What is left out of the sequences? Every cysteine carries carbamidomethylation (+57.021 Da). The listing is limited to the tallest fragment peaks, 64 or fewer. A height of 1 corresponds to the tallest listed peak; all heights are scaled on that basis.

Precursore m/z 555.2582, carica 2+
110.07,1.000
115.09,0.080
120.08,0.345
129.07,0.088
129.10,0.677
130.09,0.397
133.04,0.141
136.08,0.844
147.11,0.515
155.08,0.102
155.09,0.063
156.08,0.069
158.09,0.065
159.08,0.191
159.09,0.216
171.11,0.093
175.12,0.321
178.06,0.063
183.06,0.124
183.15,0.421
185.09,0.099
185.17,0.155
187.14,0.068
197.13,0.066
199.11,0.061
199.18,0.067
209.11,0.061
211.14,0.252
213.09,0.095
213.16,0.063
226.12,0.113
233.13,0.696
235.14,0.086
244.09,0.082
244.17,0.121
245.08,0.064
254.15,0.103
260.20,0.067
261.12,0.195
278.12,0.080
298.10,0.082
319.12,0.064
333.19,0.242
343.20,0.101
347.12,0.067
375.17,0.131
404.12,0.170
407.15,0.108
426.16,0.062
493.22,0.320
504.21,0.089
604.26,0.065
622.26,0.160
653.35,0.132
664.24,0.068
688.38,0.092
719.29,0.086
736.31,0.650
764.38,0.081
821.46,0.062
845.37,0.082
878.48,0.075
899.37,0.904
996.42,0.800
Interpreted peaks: 147.11 (y1 +K), 333.19 (y2 +W), 493.22 (y3 +C), 622.26 (y4 +E), 736.31 (y5 +N), 899.37 (y6 +Y), 996.42 (y7 +P), 211.14 (b2 +LP), 129.10 (y1-H2O), 130.09 (y1-NH3), 604.26 (y4-H2O), 719.29 (y5-NH3), 183.15 (a2), 233.13 (internal PY-CO), 244.09 (internal NE), 261.12 (internal PY), 278.12 (internal YN), 319.12 (internal CW-CO), 347.12 (internal CW), 375.17 (internal PYN), 404.12 (internal NEC), 407.15 (internal YNE), 504.21 (internal PYNE), 664.24 (internal PYNEC), 133.04 (imm. C(cam)), 136.08 (imm. Y), 159.09 (imm. W)
What it could be:
1. LPYNECWK (0.99)
PTMs: only the fixed ones
Molecular formula: C51H72N12O14S
Precursor mass error: +0.6 ppm
Intensity explained: 64%
Bond coverage: 7 of 7
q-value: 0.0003
Measured neutral mass: 1108.502 Da

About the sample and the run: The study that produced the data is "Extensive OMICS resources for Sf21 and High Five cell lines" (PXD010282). Organisms in this study: Spodoptera frugiperda and Trichoplusia ni. The digesting enzyme was trypsin. These are deconvoluted peaks, so an ion of higher charge, the precursor included, can appear at its 1+ m/z.